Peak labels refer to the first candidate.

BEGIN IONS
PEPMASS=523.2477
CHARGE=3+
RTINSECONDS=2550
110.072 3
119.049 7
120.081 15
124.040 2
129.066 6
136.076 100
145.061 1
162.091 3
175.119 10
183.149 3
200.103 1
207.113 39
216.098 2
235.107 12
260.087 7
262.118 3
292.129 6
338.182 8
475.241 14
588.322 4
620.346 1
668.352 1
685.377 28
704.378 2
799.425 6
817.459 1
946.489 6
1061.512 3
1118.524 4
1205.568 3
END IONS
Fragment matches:
mz,ion
175.119,y1
338.182,y2
475.241,y3
588.322,y4
685.377,y5
799.425,y6
946.489,y7
1061.512,y8
1205.568,y10
235.107,b2
292.129,b3
668.352,y5-NH3
207.113,a2
129.066,int(AG)
145.061,int(SG)
200.103,int(AGA)
216.098,int(GAS)
260.087,int(SGD)
262.118,int(FN)
110.072,H immonium
120.081,F immonium
136.076,Y immonium
Peptide call: YAGASGDFNPIHYR [firm, 99%]
Mass error: -0.2 ppm | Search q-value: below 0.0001 | Precursor neutral mass: 1566.721 Da | Stretches of unproven order: Y1-A2, S5-G6

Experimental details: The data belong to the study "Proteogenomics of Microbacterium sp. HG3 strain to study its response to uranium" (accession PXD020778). Sample source (organism): Microbacterium sp. Conditions of this sample: strain: HG3. For digestion, trypsin was used. Instrument of acquisition: Q Exactive HF.